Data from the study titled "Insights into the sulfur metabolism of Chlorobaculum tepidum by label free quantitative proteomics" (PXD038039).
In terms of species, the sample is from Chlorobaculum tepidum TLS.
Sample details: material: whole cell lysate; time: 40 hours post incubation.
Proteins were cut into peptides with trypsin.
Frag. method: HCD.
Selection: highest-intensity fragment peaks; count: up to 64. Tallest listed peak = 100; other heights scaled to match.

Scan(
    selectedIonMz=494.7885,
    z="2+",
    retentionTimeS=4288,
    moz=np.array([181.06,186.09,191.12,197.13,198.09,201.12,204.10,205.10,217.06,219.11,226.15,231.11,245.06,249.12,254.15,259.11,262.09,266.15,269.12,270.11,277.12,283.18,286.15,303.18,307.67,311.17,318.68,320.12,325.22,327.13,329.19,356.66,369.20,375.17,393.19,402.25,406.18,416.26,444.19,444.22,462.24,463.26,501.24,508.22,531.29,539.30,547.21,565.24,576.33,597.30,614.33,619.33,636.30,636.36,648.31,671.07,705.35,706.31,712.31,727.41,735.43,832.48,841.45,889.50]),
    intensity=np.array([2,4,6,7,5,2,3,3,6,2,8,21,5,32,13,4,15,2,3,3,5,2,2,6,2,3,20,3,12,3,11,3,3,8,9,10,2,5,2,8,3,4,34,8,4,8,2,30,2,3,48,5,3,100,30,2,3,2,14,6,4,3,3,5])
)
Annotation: {"y3": 369.20, "y5": 539.30, "y6": 636.36, "y6++": 318.68, "y7": 735.43, "y8": 832.48, "y9": 889.50, "b3": 254.15, "y6-NH3": 619.33, "a3": 226.15, "int. PGIGH": 462.24}
Leading candidate: VGPVPGIGHR
Confidence: 99%
Modified residues: none | Chemical formula: C44H73N15O11 | Calculated monoisotopic mass: 987.5614 Da | Matched intensity: 29% | Bonds covered: 6 of 9 | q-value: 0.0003 | Protein: Citrate lyase, subunit2 (CT1088, Q8KDG2) | Position in protein: 485-494 | Precursor neutral mass: 987.562 Da | Termini: one end was not made by the enzyme